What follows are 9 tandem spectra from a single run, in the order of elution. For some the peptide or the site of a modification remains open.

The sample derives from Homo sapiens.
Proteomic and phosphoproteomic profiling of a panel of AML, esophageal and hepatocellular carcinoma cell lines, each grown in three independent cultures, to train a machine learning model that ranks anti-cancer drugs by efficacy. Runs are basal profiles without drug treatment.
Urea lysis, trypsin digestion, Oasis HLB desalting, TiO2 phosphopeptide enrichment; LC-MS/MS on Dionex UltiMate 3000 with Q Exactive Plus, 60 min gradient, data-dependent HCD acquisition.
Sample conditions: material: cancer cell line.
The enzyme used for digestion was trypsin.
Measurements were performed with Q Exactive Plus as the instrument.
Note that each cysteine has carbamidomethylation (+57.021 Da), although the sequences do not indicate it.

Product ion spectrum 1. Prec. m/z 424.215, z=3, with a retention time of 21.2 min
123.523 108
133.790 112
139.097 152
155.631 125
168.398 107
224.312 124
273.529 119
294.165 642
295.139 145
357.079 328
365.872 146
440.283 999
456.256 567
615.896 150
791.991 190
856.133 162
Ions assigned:
- 440.283: y4
- 294.165: b2
ID: RHPTGTT[Phospho]PPVK [0.40]; alternatively RHPTGT[Phospho]TPPVK [0.10]; alternatively RHPT[Phospho]GTTPPVK [0.10]
The doubt is over which residue is modified.

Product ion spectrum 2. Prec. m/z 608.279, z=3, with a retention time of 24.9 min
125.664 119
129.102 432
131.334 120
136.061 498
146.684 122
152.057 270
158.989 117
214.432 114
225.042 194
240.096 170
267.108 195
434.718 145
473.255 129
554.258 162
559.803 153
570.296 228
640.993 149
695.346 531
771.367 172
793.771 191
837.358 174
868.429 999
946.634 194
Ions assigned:
- 473.255: y4
- 570.296: y5
- 771.367: y7
- 868.429: y8
- 434.718: y8²⁺
- 267.108: b2
ID: [Acetyl]-SHPS[Phospho]PQAKPSNPSNPR [0.90]
Elemental formula: C73H116N25O28P
Theoretical neutral mass: 1821.8159 Da
Backbone bonds with an ion: 5 of 15

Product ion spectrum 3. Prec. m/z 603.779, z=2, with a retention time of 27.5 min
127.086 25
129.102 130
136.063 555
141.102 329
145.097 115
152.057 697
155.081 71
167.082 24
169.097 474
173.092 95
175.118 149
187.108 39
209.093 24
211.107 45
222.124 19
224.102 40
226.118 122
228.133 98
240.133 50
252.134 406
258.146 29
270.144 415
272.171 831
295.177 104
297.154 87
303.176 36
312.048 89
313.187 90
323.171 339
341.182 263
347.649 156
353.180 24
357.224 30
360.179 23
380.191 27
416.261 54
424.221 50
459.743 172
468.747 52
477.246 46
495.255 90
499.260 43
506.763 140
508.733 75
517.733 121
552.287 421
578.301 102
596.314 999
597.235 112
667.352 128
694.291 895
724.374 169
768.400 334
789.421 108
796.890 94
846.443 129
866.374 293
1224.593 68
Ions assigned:
- 175.118: y1
- 272.171: y2
- 597.235: y5
- 694.291: y6
- 347.649: y6²⁺
- 866.374: y8
- 517.733: y10²⁺
- 173.092: b2
- 270.144: b3
- 341.182: b4
- 499.260: y5-H3PO4
- 596.314: y6-H3PO4
- 768.400: y8-H3PO4
- 468.747: y10-H3PO4²⁺
- 508.733: y10-H2O²⁺
- 155.081: b2-H2O
- 252.134: b3-H2O
- 323.171: b4-H2O
- 424.221: b5-H2O
- 495.255: b6-H2O
- 145.097: a2
- 313.187: a4
- 141.102: internal-PA-CO
- 169.097: internal-PA
- 226.118: internal-APG
ID: ATPATAPGT[Phospho]SPR [0.80]; alternatively ATPATAPGTS[Phospho]PR [0.20]
The doubt is over which residue is modified.

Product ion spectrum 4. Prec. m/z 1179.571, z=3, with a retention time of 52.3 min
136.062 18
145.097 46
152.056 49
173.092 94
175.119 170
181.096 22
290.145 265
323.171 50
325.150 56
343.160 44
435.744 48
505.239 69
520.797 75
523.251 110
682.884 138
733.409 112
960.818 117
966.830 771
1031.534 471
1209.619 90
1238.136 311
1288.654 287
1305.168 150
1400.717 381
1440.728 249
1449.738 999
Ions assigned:
- 175.119: y1
- 290.145: y2
- 435.744: y7²⁺
- 520.797: y9²⁺
- 682.884: y12²⁺
- 733.409: y13²⁺
- 1031.534: y19²⁺
- 1209.619: y23²⁺
- 1238.136: y24²⁺
- 1288.654: y25²⁺
- 1449.738: y28²⁺
- 173.092: b2
- 1440.728: y28-H2O²⁺
- 343.160: b4-H3PO4
- 145.097: a2
- 323.171: internal-PPQ
ID: TAST[Phospho]PTPPQTGGGLEPQANGETPQVAVIVRPDDR [0.50]; alternatively TAS[Phospho]TPTPPQTGGGLEPQANGETPQVAVIVRPDDR [0.20]; alternatively TASTPT[Phospho]PPQTGGGLEPQANGETPQVAVIVRPDDR [0.20]
The doubt is over which residue is modified.

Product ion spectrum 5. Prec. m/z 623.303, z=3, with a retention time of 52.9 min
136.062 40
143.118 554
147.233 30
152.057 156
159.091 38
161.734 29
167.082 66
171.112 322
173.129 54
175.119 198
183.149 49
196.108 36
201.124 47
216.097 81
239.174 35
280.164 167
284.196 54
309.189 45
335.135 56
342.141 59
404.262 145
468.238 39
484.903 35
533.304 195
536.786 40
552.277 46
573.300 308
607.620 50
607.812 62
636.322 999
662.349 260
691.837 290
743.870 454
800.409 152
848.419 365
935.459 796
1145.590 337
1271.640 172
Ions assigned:
- 175.119: y1
- 404.262: y3
- 533.304: y4
- 662.349: y5
- 848.419: y6
- 935.459: y7
- 468.238: y7²⁺
- 1145.590: y9
- 573.300: y9²⁺
- 171.112: b2
- 284.196: b3
- 607.812: y10-H3PO4²⁺
- 1271.640: y11-H3PO4
- 636.322: y11-H3PO4²⁺
- 743.870: y13-H3PO4²⁺
- 800.409: y14-H3PO4²⁺
- 143.118: a2
- 173.129: internal-LS-CO
- 201.124: internal-LS
- 216.097: internal-SQ
- 159.091: Imm-W
ID: GLLSQGS[Phospho]PLSWEETKR [0.99]
Elemental formula: C78H127N22O29P
Theoretical neutral mass: 1866.8877 Da
Backbone bonds with an ion: 9 of 15

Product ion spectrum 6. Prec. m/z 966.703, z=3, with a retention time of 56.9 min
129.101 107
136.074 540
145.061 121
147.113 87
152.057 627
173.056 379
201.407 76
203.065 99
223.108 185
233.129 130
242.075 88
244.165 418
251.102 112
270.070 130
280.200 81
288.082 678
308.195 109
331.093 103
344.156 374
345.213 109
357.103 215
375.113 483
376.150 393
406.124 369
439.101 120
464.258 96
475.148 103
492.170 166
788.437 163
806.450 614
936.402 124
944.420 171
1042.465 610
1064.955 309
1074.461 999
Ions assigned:
- 147.113: y1
- 244.165: y2
- 345.213: y3
- 806.450: y7
- 173.056: b2
- 288.082: b3
- 375.113: b4
- 129.101: y1-H2O
- 464.258: y4-H2O
- 233.129: y4-NH3²⁺
- 788.437: y7-H2O
- 1074.461: y18-H3PO4²⁺
- 270.070: b3-H2O
- 357.103: b4-H2O
- 145.061: a2
- 203.065: internal-DS
- 223.108: internal-SY-CO
- 251.102: internal-SY
- 376.150: internal-YDP
- 406.124: internal-EEM[Oxidation]
- 136.074: Imm-Y
ID: DGDSYDPYDFS[Phospho]DTEEEM[Oxidation]PQVHTPK [0.45]; alternatively DGDSYDPYDFSDT[Phospho]EEEM[Oxidation]PQVHTPK [0.35]; alternatively DGDSYDPYDFSDTEEEM[Oxidation]PQVHT[Phospho]PK [0.05]
The doubt is over which residue is modified.

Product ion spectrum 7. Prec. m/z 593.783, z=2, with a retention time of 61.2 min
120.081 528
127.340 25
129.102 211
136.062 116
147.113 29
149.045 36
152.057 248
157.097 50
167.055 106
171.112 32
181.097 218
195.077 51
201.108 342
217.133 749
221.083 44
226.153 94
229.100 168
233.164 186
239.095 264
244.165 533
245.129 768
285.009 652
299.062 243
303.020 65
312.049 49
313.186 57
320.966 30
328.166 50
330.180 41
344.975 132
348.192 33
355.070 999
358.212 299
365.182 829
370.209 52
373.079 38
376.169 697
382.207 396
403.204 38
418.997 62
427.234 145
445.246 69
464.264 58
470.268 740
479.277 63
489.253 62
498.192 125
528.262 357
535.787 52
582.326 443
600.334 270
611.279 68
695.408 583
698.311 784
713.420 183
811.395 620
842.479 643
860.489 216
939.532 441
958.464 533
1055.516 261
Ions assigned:
- 147.113: y1
- 244.165: y2
- 498.192: y4
- 611.279: y5
- 698.311: y6
- 811.395: y7
- 958.464: y8
- 1055.516: y9
- 528.262: y9²⁺
- 229.100: b2
- 376.169: b3
- 489.253: b4
- 129.102: y1-H2O
- 226.153: y2-H2O
- 313.186: y3-H3PO4
- 600.334: y6-H3PO4
- 713.420: y7-H3PO4
- 860.489: y8-H3PO4
- 479.277: y9-H3PO4²⁺
- 201.108: a2
- 330.180: internal-FLS-H2O
- 348.192: internal-FLS
- 358.212: internal-PFL
- 445.246: internal-PFLS
- 120.081: Imm-F
ID: MPFLSISS[Phospho]PK [0.95]
Elemental formula: C51H84N11O17PS
Theoretical neutral mass: 1185.5505 Da
Backbone bonds with an ion: 8 of 9

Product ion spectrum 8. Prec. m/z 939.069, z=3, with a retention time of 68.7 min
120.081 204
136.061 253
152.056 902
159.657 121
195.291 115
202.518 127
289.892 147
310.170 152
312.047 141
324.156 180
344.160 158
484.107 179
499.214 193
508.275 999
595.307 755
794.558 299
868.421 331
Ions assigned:
- 508.275: y4
- 595.307: y5
- 868.421: y7
- 484.107: b4
- 499.214: b5-H3PO4
- 120.081: Imm-F
ID: S[Phospho]NSDITISELDVDSFDECISPTYK [0.50]; alternatively SNS[Phospho]DITISELDVDSFDECISPTYK [0.30]
The doubt is over which residue is modified.

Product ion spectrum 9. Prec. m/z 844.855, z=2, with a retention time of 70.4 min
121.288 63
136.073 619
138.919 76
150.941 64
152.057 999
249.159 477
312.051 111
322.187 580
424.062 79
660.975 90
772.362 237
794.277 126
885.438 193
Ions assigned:
- 322.187: y2
- 772.362: y6
- 885.438: y7
- 249.159: a2
- 136.073: Imm-Y
ID: YLGGS[Phospho]MDLSTFDFR [0.55]